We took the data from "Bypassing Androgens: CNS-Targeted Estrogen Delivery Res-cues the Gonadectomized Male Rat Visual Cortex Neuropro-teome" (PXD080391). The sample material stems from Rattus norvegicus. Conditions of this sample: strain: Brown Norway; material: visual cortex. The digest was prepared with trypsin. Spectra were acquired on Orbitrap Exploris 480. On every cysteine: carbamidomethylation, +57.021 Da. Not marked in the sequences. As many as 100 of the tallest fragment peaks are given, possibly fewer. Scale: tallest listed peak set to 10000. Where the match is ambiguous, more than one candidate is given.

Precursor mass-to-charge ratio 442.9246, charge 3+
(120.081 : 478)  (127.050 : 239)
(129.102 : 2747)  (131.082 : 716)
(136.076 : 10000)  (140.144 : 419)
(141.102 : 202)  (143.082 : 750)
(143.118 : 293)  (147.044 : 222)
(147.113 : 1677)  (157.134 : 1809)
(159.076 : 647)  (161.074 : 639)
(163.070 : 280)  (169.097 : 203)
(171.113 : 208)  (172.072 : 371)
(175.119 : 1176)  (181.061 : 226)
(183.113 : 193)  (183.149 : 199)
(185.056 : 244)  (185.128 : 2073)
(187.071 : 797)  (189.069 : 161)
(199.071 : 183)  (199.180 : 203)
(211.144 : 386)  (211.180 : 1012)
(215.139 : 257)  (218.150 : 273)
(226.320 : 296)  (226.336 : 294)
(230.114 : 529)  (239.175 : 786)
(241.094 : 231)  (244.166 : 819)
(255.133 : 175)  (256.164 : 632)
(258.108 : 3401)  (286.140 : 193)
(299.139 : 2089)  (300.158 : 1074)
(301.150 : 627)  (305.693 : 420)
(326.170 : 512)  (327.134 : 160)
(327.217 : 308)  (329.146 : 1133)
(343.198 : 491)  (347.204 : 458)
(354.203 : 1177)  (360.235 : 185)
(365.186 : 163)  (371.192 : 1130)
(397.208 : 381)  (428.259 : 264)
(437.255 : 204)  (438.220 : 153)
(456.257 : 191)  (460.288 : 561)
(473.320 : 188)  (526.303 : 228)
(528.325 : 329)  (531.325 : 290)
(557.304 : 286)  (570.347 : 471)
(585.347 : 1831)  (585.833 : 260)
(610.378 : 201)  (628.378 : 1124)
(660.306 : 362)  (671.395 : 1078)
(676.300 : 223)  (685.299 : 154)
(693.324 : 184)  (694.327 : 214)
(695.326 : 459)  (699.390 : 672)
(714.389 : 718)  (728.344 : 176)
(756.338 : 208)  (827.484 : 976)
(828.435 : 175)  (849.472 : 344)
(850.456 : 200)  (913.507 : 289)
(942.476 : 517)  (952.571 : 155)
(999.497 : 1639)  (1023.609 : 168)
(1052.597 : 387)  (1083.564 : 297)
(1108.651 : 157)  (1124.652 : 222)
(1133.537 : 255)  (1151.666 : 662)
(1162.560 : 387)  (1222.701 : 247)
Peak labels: 175.119 = y1+, 628.378 = y6+, 671.395 = a6+, 131.082 = a2+, 699.390 = b6+, 1151.666 = y10-NH3+, 159.076 = b2+, 460.288 = y4+, 570.347 = b5+, 347.204 = y3+, 1052.597 = y9-NH3+, 849.472 = b8-H2O+, 531.325 = y5+, 1222.701 = y11-NH3+, 526.303 = b10++, 850.456 = b8-NH3+
First choice: SAVRREPALATR
Match confidence: fairly high, 90%
Molecular formula: C55H99N21O17 | Explained intensity: 14% | Bonds covered: 8 of 11 | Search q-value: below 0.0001 | From protein: Microtubule-associated protein 1S (Map1s, P0C5W1) | Residues: 487-498 | Taxon: Rattus norvegicus | Order taken from the database: S1-A2, V3-R5
Probably mixed in: YYGGGNEGGRAPK, charge 3, m/z 442.55; its peaks: 147.113 = y1+, 244.166 = y2+, 327.134 = b2+, 528.325 = y5+, 585.347 = y6+, 714.389 = y7+, 828.435 = y8+, 942.476 = y10+, 999.497 = y11+, 1162.560 = y12+